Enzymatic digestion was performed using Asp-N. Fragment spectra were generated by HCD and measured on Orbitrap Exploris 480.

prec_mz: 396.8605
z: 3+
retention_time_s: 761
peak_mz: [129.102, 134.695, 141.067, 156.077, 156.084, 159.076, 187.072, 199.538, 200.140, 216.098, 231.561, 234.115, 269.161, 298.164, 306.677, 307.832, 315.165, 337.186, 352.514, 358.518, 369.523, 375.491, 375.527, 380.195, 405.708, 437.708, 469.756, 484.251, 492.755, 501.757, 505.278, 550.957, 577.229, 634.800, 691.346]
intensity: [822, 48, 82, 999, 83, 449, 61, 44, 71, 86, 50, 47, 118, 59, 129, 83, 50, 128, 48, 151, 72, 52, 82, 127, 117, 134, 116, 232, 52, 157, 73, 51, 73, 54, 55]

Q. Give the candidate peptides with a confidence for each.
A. DAKM[Oxidation]DKSQIH (very high, 99%)

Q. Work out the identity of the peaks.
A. 156.08 = y1, 269.16 = y2, 484.25 = y4, 306.68 = y5 2+, 437.71 = y7 2+, 501.76 = y8 2+, 358.52 = y9 3+, 187.07 = b2, 315.17 = b3, 577.23 = b5, 380.20 = y3-NH3, 234.12 = y4-NH3 2+, 298.16 = y5-NH3 2+, 405.71 = y7-CH4SO 2+, 469.76 = y8-CH4SO 2+, 492.76 = y8-H2O 2+, 159.08 = a2, 375.53 = p-CH4SO 3+, 200.14 = int. AK, 216.10 = int. SQ